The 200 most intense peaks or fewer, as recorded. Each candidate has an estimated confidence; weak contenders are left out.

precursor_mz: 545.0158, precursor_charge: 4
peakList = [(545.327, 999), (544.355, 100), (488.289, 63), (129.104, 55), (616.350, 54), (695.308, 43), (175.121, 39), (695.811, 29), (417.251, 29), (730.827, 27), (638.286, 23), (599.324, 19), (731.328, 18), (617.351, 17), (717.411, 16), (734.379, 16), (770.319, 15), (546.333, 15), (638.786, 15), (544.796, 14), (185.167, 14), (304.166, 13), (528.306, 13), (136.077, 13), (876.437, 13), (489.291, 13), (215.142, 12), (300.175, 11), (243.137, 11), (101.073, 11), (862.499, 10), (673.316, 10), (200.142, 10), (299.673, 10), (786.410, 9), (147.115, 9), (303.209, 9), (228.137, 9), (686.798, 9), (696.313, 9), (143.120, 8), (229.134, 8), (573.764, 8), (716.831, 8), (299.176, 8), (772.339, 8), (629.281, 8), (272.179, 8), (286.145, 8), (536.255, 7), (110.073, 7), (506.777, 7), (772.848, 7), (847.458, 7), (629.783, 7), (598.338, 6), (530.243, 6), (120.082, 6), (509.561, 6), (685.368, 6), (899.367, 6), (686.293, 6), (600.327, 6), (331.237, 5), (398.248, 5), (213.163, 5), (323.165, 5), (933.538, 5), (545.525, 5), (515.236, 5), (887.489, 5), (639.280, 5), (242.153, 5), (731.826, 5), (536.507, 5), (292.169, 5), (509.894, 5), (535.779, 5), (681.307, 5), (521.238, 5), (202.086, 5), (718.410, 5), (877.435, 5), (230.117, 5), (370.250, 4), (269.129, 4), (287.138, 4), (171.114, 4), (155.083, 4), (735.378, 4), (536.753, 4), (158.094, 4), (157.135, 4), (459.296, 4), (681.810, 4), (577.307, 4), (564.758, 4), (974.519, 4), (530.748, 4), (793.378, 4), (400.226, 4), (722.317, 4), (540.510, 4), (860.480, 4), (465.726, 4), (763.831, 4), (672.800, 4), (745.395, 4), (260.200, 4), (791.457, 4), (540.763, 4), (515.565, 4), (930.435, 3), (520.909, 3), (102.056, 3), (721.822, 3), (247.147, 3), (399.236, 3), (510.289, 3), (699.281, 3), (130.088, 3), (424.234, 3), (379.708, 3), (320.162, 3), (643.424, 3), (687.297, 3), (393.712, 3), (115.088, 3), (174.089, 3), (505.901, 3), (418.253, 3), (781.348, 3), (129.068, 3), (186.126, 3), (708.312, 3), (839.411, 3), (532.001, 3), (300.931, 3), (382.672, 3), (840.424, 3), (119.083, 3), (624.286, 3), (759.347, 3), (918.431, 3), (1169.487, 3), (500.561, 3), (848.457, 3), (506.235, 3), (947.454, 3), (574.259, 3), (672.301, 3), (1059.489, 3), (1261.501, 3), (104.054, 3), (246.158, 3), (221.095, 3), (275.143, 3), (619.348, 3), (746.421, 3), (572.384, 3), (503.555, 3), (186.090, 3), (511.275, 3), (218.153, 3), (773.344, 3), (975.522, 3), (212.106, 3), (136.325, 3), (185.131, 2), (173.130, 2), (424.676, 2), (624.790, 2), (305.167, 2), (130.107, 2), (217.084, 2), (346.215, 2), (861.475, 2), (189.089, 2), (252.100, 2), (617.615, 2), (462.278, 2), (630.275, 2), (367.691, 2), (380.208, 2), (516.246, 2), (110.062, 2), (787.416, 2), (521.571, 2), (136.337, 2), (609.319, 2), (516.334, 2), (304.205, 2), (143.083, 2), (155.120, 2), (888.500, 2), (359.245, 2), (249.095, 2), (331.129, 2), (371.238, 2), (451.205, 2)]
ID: KYGIDTDHESENATQALER
Confidence in the match: firm
PTMs: none
Elemental formula: C90H141N27O36
Calculated mass: 2176.0033 Da
Precursor mass error: +14.1 ppm
Share of listed intensity explained: 28%
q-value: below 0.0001
Neutral mass: 2176.034 Da
Fragment assignments: 101.073 (imm. Q) | 102.056 (imm. E) | 110.073 (imm. H) | 136.077 (imm. Y) | 143.120 (int GI-CO) | 157.135 (int AL-CO) | 158.094 (y1-NH3+) | 171.114 (int GI) | 175.121 (y1+) | 185.131 (int AL) | 186.090 (int NA) | 189.089 (int DT-CO) | 212.106 (int TQ-H2O) | 215.142 (int LE-CO) | 217.084 (int DT) | 221.095 (int YG) | 230.117 (int TQ) | 243.137 (int LE) | 275.143 (b2-NH3+) | 286.145 (int GID) | 287.138 (y2-NH3+) | 292.169 (b2+) | 299.673 (y5-H2O++) | 304.166 (y2+) | 305.167 (y2+ iso1) | 331.129 (int SEN) | 399.236 (y3-H2O+) | 400.226 (y3-NH3+) | 417.251 (y3+) | 418.253 (y3+ iso1) | 462.278 (b4+) | 465.726 (b8++) | 488.289 (y4+) | 489.291 (y4+ iso1) | 521.238 (b14+++) | 521.571 (b14+++ iso1) | 530.243 (b9++) | 530.748 (b9++ iso1) | 540.510 (precursor-H2O++++) | 540.763 (precursor-NH3++++) | 564.758 (b10-H2O++) | 573.764 (b10++) | 577.307 (b5+) | 598.338 (y5-H2O+) | 599.324 (y5-NH3+) | 600.327 (y5-NH3+ iso1) | 616.350 (y5+) | 617.351 (y5+ iso1) | 629.281 (b11-H2O++) | 629.783 (b11-H2O++ iso1) | 638.286 (b11++) | 638.786 (b11++ iso1) | 686.798 (b12-NH3++) | 687.297 (b12-NH3++ iso1) | 695.308 (b12++) | 695.811 (b12++ iso1) | 696.313 (b12++ iso2) | 721.822 (b13-H2O++) | 722.317 (b13-NH3++) | 730.827 (b13++) | 731.328 (b13++ iso1) | 731.826 (b13++ iso2) | 772.339 (b14-H2O++) | 772.848 (b14-H2O++ iso1) | 773.344 (b14-H2O++ iso2) | 781.348 (b14++) | 793.378 (b7+) | 930.435 (b8+) | 1059.489 (b9+)

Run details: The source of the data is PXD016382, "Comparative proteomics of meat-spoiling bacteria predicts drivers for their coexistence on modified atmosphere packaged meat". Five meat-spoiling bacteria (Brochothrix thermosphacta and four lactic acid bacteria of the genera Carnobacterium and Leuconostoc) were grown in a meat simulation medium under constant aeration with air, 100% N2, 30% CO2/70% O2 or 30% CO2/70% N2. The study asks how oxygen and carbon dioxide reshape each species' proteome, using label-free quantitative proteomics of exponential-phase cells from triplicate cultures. Experimental condition: material: bacterial cells; medium: meat simulation medium; time: exponential growth phase. Proteins were digested with trypsin. Run on Q Exactive HF-X, fragmented with HCD.